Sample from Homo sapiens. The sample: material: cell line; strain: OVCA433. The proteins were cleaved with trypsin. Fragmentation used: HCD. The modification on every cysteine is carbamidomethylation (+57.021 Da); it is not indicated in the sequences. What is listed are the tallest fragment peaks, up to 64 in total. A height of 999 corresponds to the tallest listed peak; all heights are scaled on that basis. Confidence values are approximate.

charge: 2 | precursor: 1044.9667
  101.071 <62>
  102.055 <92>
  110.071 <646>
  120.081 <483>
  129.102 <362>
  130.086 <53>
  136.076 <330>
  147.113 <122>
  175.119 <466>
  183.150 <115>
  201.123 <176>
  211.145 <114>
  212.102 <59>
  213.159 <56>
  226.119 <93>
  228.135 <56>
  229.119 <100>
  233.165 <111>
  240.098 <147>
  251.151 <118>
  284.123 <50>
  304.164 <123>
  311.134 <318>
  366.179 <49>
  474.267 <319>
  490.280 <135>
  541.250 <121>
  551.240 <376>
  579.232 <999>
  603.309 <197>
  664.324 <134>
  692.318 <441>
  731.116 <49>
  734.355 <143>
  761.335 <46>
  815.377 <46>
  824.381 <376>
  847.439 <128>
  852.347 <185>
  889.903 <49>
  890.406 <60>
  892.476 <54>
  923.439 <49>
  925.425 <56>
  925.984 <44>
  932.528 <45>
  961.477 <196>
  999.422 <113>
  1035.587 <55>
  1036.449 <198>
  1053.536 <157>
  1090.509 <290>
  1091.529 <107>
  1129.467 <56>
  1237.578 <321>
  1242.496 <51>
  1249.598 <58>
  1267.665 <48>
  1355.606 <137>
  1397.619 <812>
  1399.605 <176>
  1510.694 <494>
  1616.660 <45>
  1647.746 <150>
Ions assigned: Q immonium at 101.071, E immonium at 102.055, H immonium at 110.071, F immonium at 120.081, y1 at 175.119, a2 at 212.102, int(NL) at 228.135, b2 at 240.098, int(HL) at 251.151, y2 at 304.164, b3 at 311.134, y4 at 474.267, a5 at 551.240, b5 at 579.232, y5 at 603.309, a6 at 664.324, b6 at 692.318, y6 at 734.355, y13-H2O++ at 815.377, y13++ at 824.381, y7 at 847.439, b7 at 852.347, y14++ at 889.903, y14++ isotope at 890.406, y15++ at 925.425, y8 at 961.477, b8 at 999.422, prec-NH3++ at 1036.449, y9 at 1090.509, y10 at 1237.578, b10 at 1242.496, b11 at 1355.606, y11 at 1397.619, y12 at 1510.694, y13 at 1647.746
ID: [-17.0265]-QQAMHLCFENLMEGIER, almost certain
Elemental formula: C88H137N25O28S3
Calculated mass: 2087.9227 Da
Protein: Exportin-7 (XPO7, Q9UIA9)
Residues: 1032-1048
Species: Homo sapiens
Precursor neutral mass: 2087.919 Da
Order not shown by the fragments: Q1-Q2, G14-I15